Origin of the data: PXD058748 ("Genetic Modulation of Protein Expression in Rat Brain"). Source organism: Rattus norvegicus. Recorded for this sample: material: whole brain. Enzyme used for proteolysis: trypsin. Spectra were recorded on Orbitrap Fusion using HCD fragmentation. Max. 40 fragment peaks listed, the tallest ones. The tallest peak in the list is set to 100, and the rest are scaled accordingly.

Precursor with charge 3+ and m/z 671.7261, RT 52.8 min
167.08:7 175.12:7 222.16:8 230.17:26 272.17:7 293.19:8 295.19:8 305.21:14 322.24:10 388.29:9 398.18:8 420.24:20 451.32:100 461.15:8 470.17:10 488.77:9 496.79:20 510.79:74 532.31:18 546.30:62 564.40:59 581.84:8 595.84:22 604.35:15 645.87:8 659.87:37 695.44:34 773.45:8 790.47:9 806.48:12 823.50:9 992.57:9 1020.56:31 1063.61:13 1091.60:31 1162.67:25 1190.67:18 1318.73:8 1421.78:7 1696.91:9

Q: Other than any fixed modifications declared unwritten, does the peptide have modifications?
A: Yes, list a TMTpro tag on the N-terminus and a TMTpro tag on K12.

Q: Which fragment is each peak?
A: 451.32 -> y1 +K[TMTpro] | 564.40 -> y2 +L | 695.44 -> y3 +M | 823.50 -> y4 +Q | 790.47 -> b4 | 1020.56 -> b6 +TE | 510.79 -> b6^2+ | 1091.60 -> b7 +A | 546.30 -> b7^2+ | 1190.67 -> b8 +V | 595.84 -> b8^2+ | 1318.73 -> b9 +Q | 659.87 -> b9^2+ | 806.48 -> y4-17 | 773.45 -> b4-17 | 992.57 -> a6 | 1063.61 -> a7 | 1162.67 -> a8 | 305.21 -> whole tag

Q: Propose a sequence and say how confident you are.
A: [TMTpro]-RTVETEAVQMLK[TMTpro] [firm, 99%]